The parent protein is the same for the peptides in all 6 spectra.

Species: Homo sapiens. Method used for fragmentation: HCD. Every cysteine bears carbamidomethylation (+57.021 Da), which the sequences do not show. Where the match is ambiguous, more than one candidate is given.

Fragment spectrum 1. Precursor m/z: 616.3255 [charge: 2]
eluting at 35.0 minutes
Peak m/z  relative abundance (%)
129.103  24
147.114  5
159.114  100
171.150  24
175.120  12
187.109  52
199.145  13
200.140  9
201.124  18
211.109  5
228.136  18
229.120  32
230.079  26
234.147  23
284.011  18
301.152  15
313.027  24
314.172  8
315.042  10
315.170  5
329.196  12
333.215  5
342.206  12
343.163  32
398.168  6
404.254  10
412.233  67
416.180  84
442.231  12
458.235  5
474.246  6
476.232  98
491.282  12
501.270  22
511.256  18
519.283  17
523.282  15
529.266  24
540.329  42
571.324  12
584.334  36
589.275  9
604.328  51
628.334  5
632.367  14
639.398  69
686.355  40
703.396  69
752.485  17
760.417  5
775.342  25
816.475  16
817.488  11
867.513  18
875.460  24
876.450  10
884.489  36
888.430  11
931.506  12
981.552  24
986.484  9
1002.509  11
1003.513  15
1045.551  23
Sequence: SVNDIVKPGM[Oxidation]R
Confidence: firm, 99%
Labelled peaks: a2 = 159.114, y1 = 175.120, b2 = 187.109, int DI-CO = 201.124, int DI = 229.120, int ND = 230.079, b3 = 301.152, int NDI = 343.163, b4-H2O = 398.168, y4-CH4SO = 412.233, b4 = 416.180, int VNDI = 442.231, y4 = 476.232, y9-CH4SO^2+ = 491.282, a5 = 501.270, b5-H2O = 511.256, y9^2+ = 523.282, b5 = 529.266, y5-CH4SO = 540.329, p-CH4SO^2+ = 584.334, y5 = 604.328, b6 = 628.334, y6-CH4SO = 639.398, y6 = 703.396, y7-CH4SO = 752.485, y7 = 816.475, y8-CH4SO = 867.513, y8 = 931.506, y9-CH4SO = 981.552, y9 = 1045.551

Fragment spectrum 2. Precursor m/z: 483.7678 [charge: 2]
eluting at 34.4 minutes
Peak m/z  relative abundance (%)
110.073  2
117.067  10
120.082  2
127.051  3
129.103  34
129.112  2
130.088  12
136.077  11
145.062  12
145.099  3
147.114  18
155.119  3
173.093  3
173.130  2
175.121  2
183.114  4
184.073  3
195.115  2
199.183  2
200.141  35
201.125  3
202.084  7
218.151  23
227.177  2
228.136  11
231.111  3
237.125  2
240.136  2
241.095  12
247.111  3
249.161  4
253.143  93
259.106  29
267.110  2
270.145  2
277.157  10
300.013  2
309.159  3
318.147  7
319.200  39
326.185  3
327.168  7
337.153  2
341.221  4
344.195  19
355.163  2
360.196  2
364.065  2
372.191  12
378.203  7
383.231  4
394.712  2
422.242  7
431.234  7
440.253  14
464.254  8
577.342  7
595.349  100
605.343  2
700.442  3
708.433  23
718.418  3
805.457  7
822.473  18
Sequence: GSNIIYTAK
Confidence: firm, 99%
Labelled peaks: a2 = 117.067, b2-H2O = 127.051, y1-H2O = 129.103, y1-NH3 = 130.088, imm. Y = 136.077, b2 = 145.062, int TA-CO = 145.099, y1 = 147.114, int TA = 173.093, int SN-H2O = 184.073, int II-CO = 199.183, y2-H2O = 200.141, y2-NH3 = 201.125, int SN = 202.084, y2 = 218.151, int II = 227.177, int NI = 228.136, a3 = 231.111, b3-H2O = 241.095, int IY-CO = 249.161, b3 = 259.106, int IY = 277.157, y3 = 319.200, int NII = 341.221, a4 = 344.195, b4-NH3 = 355.163, int IYT-H2O = 360.196, b4 = 372.191, int IYT = 378.203, y4-H2O = 464.254, y5-H2O = 577.342, y5 = 595.349, y6 = 708.433, y7-NH3 = 805.457, y7 = 822.473

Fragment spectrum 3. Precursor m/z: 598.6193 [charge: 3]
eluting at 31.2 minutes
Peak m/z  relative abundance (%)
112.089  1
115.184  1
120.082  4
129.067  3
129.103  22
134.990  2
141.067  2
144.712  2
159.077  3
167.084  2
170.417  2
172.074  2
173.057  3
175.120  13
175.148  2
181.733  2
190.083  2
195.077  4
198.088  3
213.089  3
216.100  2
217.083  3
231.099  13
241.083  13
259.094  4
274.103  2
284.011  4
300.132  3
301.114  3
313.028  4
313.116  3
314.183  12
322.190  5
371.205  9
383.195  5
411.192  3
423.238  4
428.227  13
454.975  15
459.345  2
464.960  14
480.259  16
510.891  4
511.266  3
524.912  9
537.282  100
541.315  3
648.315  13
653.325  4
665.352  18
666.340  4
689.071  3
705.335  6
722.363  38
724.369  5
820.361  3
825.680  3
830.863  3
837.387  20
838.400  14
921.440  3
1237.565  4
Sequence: EEGLKGGAGGTDGQGGTFR
Confidence: firm, 99%
Labelled peaks: imm. R-NH3 = 112.089, imm. F = 120.082, int GA = 129.067, int GT-H2O = 141.067, int GT = 159.077, int DG = 173.057, y1 = 175.120, int GGT-H2O = 198.088, int GGT = 216.100, int TD = 217.083, a2 = 231.099, b2-H2O = 241.083, b2 = 259.094, int GTD = 274.103, int GQGG = 300.132, int DGQ = 301.114, int KGGA = 314.183, y2 = 322.190, b4-H2O = 411.192, y3 = 423.238, y4 = 480.259, y5 = 537.282, y6-NH3 = 648.315, b7-H2O = 653.325, y7-NH3 = 705.335, y7 = 722.363, b8-H2O = 724.369, y8-NH3 = 820.361, y8 = 837.387, y14 = 1237.565

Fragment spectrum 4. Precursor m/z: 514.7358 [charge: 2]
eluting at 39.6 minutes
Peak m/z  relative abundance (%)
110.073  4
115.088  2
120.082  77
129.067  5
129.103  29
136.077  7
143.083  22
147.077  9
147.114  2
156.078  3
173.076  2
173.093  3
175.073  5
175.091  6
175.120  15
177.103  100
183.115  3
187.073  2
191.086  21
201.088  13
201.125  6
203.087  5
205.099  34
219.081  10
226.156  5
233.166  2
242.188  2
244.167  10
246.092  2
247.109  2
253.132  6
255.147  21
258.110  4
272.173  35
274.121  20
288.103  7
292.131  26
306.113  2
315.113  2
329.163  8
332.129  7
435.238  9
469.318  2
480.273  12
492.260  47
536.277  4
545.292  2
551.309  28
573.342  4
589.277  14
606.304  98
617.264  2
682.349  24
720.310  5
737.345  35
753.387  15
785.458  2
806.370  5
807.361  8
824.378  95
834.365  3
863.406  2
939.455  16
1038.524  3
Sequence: GFSMNGYPR
Confidence: firm, 99%
Labelled peaks: imm. F = 120.082, imm. Y = 136.077, y1 = 175.120, a2 = 177.103, int SM-CO = 191.086, b2 = 205.099, int SM = 219.081, int MN = 246.092, y2-NH3 = 255.147, y2 = 272.173, b3-H2O = 274.121, b3 = 292.131, y3 = 435.238, y4 = 492.260, y5-NH3 = 589.277, y5 = 606.304, y6 = 737.345, y7-H2O = 806.370, y7 = 824.378

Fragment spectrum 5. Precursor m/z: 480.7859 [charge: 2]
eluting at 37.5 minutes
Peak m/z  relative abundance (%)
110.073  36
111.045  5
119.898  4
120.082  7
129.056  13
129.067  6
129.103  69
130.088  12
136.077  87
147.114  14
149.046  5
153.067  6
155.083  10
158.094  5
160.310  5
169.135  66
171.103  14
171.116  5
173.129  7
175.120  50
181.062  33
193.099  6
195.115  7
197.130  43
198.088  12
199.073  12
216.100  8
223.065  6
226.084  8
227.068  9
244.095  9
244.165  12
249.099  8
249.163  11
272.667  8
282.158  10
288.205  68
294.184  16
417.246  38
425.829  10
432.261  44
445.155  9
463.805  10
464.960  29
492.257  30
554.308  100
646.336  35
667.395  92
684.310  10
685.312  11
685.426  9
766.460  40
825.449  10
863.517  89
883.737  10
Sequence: PPVIHELR
Confidence: firm, 99%
Labelled peaks: imm. H = 110.073, y1-NH3 = 158.094, int PV-CO = 169.135, y1 = 175.120, b2 = 195.115, int PV = 197.130, b5^2+ = 272.667, y2 = 288.205, b3 = 294.184, y3 = 417.246, y7^2+ = 432.261, y4 = 554.308, y5 = 667.395, y6 = 766.460, y7 = 863.517

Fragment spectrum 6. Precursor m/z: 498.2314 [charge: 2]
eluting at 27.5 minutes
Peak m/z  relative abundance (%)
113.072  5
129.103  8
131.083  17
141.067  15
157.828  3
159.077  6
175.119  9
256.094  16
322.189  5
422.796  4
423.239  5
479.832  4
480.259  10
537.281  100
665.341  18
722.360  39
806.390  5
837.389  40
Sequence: GTDGQGGTFR
Confidence: firm, 99%
Labelled peaks: a2 = 131.083, b2-H2O = 141.067, b2 = 159.077, y1 = 175.119, b3-H2O = 256.094, y2 = 322.189, y3 = 423.239, y4 = 480.259, y5 = 537.281, y6 = 665.341, y7 = 722.360, y8 = 837.389

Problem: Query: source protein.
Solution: DnaJ homolog subfamily B member 4 (DNAJB4, Q9UDY4).

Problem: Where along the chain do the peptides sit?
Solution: EEGLKGGAGGTDGQGGTFR (69-87), GTDGQGGTFR (78-87), GFSMNGYPR (136-144), PPVIHELR (158-165), GSNIIYTAK (247-255), SVNDIVKPGMR (280-290).

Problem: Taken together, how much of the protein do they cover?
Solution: 17% of the protein: 56 of 337 residues.